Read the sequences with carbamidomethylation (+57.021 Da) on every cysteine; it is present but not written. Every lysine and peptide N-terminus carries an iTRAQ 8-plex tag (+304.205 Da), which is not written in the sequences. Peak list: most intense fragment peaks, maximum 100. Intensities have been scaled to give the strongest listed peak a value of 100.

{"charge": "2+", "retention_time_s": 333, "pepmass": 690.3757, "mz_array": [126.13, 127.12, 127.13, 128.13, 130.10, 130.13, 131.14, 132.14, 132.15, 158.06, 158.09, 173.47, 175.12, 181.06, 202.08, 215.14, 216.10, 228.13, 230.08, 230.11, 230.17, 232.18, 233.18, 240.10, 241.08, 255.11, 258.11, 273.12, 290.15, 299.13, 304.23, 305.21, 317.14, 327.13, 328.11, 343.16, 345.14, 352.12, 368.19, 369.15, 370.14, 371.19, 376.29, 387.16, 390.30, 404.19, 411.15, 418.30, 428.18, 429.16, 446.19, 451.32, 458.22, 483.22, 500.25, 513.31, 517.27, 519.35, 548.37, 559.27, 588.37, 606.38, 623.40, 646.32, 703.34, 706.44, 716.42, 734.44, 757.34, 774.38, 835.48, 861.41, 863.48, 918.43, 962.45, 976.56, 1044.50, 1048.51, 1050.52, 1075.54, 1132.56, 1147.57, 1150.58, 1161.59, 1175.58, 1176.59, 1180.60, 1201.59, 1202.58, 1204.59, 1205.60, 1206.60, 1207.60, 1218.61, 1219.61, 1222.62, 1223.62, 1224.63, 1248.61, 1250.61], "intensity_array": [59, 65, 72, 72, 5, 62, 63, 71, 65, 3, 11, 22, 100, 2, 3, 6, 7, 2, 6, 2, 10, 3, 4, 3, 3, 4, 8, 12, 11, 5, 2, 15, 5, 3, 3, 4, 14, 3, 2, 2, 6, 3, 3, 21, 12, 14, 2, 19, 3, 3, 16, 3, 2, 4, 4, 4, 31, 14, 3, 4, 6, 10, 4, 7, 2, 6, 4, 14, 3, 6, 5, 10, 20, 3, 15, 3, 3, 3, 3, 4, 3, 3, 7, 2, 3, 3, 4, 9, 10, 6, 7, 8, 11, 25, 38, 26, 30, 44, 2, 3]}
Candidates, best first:
1. LTSQEINDR, probability 99%
Formula: C50[13C]7H98N17[15N]O21 | Error: +0.7 ppm | Share of listed intensity explained: 31% | Backbone bonds with an ion: 8 of 8 | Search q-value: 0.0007 | From protein: Proteasome subunit alpha type-2 (PRE8, P23639) | Taxon: Saccharomyces cerevisiae | Observed mass: 1378.737 Da
Fragment ions: [(158.09, "y1-NH3+"), (175.12, "y1+"), (273.12, "y2-NH3+"), (290.15, "y2+"), (299.13, "int. TSQ-H2O"), (305.21, "whole tag"), (317.14, "int. TSQ"), (327.13, "int. SQE-H2O"), (343.16, "int. IND"), (345.14, "int. SQE"), (371.19, "int. QEI"), (387.16, "y3-NH3+"), (390.30, "a1+"), (404.19, "y3+"), (418.30, "b1+"), (446.19, "int. TSQE"), (458.22, "int. SQEI"), (500.25, "y4-NH3+"), (517.27, "y4+"), (519.35, "b2+"), (588.37, "b3-H2O+"), (606.38, "b3+"), (646.32, "y5+"), (706.44, "a4+"), (716.42, "b4-H2O+"), (734.44, "b4+"), (757.34, "y6-NH3+"), (774.38, "y6+"), (835.48, "a5+"), (861.41, "y7+"), (863.48, "b5+"), (962.45, "y8+"), (976.56, "b6+")]

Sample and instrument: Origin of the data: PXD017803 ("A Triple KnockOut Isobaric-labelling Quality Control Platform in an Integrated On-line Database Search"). Organism(s): Saccharomyces cerevisiae. The study presents a quality control platform for isobaric-tag (TMTpro) quantification built on a Triple Knock-Out yeast digest standard, in which knockout channels reveal ratio compression from ion interference. Labelled standard digests are acquired with different acquisition methods to compare interference and instrument performance. Protein digestion was performed with trypsin. MS/MS fragmentation: HCD.